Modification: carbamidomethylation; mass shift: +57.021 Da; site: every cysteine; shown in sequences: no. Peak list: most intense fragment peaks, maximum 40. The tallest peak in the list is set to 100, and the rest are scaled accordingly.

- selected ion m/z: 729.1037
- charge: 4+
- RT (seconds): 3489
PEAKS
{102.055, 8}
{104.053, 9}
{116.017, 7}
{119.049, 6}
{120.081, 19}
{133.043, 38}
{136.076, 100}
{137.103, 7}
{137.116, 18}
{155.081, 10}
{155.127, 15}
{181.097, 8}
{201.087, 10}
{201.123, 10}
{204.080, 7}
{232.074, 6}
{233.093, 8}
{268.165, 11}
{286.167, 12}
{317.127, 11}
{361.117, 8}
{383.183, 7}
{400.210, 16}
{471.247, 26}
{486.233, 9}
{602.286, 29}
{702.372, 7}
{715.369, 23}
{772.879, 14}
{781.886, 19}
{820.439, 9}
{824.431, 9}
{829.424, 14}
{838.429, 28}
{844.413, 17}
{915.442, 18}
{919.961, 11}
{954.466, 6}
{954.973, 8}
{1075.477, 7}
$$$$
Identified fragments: 155.127 [y(1)], 286.167 [y(2)], 400.210 [y(3)], 471.247 [y(4)], 602.286 [y(5)], 715.369 [y(6)], 844.413 [y(7)], 915.442 [y(8)], 1075.477 [y(9)], 486.233 [b(4)], 820.439 [b(7)], 781.886 [b(14)++], 838.429 [b(15)++], 919.961 [b(16)++], 137.116 [y(1)-H2O], 383.183 [y(3)-NH3], 772.879 [b(14)-H2O++], 829.424 [b(15)-H2O++], 201.087 [int AE], 201.123 [int SL], 204.080 [int CA-CO], 232.074 [int CA], 317.127 [int MAN], 361.117 [int CAE], 102.055 [Imm-E], 104.053 [Imm-M], 120.081 [Imm-F], 133.043 [Imm-C(cam)], 136.076 [Imm-Y]
Assignment: FDGR[+10.0083]PTK[+8.0142]PPPNSYSLYCAELMANMK[+8.0142]
Estimated probability: 99%
Lower-ranked matches: n/a
Calculated mass: 2912.3870 Da
Error: -0.4 ppm
Cleavages seen: 13 of 24
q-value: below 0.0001
Source protein: Nucleolar transcription factor 1 (UBTF, P17480)
Protein positions: 293-317

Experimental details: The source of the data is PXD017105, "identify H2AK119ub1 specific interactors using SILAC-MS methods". The specimen is from Homo sapiens. Recorded for this sample: strain: HEK293T; material: nuclear extract pull-down; extract: mononucleosome pull-down, in-gel digest; bait: H2AK119ub1 mononucleosome and unmodified H2A mononucleosome mixed. The digestion used trypsin. Instrument used: Q Exactive. Fragmentation used: HCD.